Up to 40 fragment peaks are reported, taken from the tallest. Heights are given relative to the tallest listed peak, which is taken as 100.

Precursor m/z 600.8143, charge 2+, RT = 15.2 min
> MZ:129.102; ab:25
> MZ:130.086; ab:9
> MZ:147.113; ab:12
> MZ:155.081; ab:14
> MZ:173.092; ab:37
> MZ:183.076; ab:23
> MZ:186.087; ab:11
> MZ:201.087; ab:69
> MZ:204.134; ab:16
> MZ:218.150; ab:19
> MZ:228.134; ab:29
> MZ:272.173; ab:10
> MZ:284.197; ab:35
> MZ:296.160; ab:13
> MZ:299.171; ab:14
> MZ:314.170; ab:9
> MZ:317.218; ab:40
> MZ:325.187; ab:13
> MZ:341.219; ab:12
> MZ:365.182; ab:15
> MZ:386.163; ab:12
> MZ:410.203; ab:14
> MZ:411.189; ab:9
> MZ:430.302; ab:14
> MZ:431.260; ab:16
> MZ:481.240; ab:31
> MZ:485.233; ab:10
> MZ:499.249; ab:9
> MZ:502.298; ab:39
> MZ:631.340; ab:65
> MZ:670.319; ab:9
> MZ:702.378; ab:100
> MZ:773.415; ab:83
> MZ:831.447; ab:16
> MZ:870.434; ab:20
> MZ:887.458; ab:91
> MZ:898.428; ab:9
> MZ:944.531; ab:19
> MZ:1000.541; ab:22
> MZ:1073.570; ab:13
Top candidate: EALNAAEANVAK
How sure: 99%
Calculated monoisotopic mass: 1199.6146 Da | Precursor mass error: -0.5 ppm | Share of listed intensity explained: 79% | Bond coverage: 10 of 11 | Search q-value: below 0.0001 | Organism: Akkermansia muciniphila | Neutral mass: 1199.614 Da | Residues the ladder does not order: E1-A2
Interpreted peaks:
129.102,y1-H2O
130.086,y1-NH3
147.113,y1
173.092,a2
183.076,b2-H2O
186.087,int. NA
201.087,b2
218.150,y2
228.134,int. LN
296.160,b3-H2O
299.171,int. ALN
314.170,b3
317.218,y3
410.203,b4-H2O
411.189,b4-NH3
431.260,y4
481.240,b5-H2O
499.249,b5
502.298,y5
631.340,y6
702.378,y7
773.415,y8
870.434,y9-NH3
887.458,y9
1000.541,y10

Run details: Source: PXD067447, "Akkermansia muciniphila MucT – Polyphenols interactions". Material from Akkermansia muciniphila ATCC BAA-835 was analysed. Recorded for this sample: strain: MucT (ATCC BAA-835); material: cells; medium: basal medium; treatment: vehicle control; time: 12 h. The enzyme used for digestion was trypsin. Instrument and fragmentation method: Orbitrap Exploris 480, HCD.